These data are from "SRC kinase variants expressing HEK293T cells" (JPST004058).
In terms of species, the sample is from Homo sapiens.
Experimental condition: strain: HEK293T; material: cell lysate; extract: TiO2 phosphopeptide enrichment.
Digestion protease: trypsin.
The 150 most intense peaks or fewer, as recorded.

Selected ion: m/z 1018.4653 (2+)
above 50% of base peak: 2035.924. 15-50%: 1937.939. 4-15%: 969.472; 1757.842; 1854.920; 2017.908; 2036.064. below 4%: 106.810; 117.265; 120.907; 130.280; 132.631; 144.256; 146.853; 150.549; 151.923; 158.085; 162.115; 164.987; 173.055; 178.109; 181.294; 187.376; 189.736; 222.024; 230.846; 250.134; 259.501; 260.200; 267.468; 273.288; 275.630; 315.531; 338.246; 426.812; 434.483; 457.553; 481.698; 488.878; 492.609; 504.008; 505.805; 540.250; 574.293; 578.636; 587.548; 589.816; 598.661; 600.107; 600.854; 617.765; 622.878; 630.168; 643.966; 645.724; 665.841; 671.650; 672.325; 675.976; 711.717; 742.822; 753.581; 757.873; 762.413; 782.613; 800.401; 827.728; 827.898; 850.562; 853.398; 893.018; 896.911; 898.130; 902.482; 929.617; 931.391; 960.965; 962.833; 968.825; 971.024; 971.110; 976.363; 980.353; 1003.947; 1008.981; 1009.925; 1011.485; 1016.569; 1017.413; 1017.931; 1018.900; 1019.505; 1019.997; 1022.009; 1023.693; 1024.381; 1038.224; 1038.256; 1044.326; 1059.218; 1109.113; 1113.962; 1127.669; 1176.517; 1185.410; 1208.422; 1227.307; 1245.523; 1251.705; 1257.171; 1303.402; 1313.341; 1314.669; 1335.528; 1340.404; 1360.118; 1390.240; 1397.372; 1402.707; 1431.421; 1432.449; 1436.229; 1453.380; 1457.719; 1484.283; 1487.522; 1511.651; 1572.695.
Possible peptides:
* T(+79.97)PPEDC(+57.02)EGPFRPAEILK [90%]
PTMs: phosphorylation on T1 and carbamidomethylation on C6; Mass error: +1.9 ppm; Backbone bonds with an ion: 4 of 16; Protein: Nuclear pore complex protein Nup153 (NUP153, P49790); Stretches of unproven order: P3-E7, G8-I15, L16-K17
Fragment assignments: 2035.924 parent | 1854.920 y16 | 969.472 parent-98(2+) | 1757.842 y15 | 757.873 y13-17(2+) | 260.200 y2 | 1127.669 y10